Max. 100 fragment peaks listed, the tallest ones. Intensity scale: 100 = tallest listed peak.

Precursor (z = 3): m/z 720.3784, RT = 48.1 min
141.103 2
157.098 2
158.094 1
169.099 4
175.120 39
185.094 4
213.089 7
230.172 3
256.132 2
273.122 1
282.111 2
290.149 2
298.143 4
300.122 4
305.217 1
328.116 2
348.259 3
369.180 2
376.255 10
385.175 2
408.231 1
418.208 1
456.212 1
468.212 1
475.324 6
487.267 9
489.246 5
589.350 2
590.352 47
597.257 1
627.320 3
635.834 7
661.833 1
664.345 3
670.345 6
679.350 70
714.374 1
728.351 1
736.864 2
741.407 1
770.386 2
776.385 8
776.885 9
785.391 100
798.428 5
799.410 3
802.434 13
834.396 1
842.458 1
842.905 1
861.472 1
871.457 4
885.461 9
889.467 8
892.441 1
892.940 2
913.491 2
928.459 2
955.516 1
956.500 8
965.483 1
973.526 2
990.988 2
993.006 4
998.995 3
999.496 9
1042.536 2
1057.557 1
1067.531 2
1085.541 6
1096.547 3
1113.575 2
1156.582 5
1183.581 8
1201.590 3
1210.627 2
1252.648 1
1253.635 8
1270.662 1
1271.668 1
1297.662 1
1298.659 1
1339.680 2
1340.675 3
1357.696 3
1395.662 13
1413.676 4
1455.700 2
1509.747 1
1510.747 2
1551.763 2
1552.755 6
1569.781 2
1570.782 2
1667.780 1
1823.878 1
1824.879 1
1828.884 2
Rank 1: (+304.21)-AVDPDSPAEASGLRAQDR
Posterior probability: 99%
Mods: a TMTpro tag on the N-terminus
Mass error: +9.0 ppm
Cleavages seen: 13 of 17
Taxon: Mus musculus
Neutral mass: 2158.113 Da
Order not fixed by the main ion series: P7-A8, A10-S11, G12-R14
Peak annotations: y15^2+ 785.391, y13^2+ 679.350, b3 590.352, y1 175.120, b5 802.434, b1 376.255, y8-NH3 885.461, y15-NH3^2+ 776.885, y9^2+ 487.267, y9-NH3 956.500, y15-H2O^2+ 776.385, y12-NH3 1253.635, b6 889.467, internal DP 213.089, y12^2+ 635.834, b2 475.324, y13-H2O^2+ 670.345, y10-NH3 1085.541, y15-NH3 1552.755, y4 489.246, y11-NH3 1156.582, y7-NH3 798.428, b15^2+ 871.457, b17^2+ 993.006, internal PAE 298.143, internal PA 169.099, internal PDS 300.122, internal SP 185.094, y13-NH3 1340.675, y13 1357.696, a1 348.259, y12-NH3^2+ 627.320, y15-H2O 1551.763, internal PA-CO 141.103, y13-H2O 1339.680, internal PDS-H2O 282.111, y14-NH3 1455.700, y14^2+ 736.864, y9 973.526, internal SPA 256.132, y17^2+ M+1 892.940, internal DPD 328.116, y2 290.149, y15 M+1 1570.782, internal SP-CO 157.098, internal PAEA 369.180, y15 1569.781, internal SPAE 385.175, parent-H2O^3+ 714.374, y2-NH3 273.122, internal PDSPAE 597.257, y17^2+ 892.441, intact tag 305.217, y1-NH3 158.094, y16^2+ 842.905, y12 M+1 1271.668, y12 1270.662, internal PAEAS 456.212, y6-NH3 741.407, y12-H2O 1252.648, internal PDSPA 468.212, b8 1057.557, y3 418.208, y14-NH3^2+ 728.351, a6 861.472, y16-NH3^2+ 834.396, y7^2+ 408.231, y9-H2O 955.516, y16-NH3 1667.780

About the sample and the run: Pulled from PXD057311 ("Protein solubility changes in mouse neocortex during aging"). Sample from Mus musculus. Protein cleavage by trypsin. Fragmentation was carried out by HCD, with Orbitrap Exploris 480 as the instrument.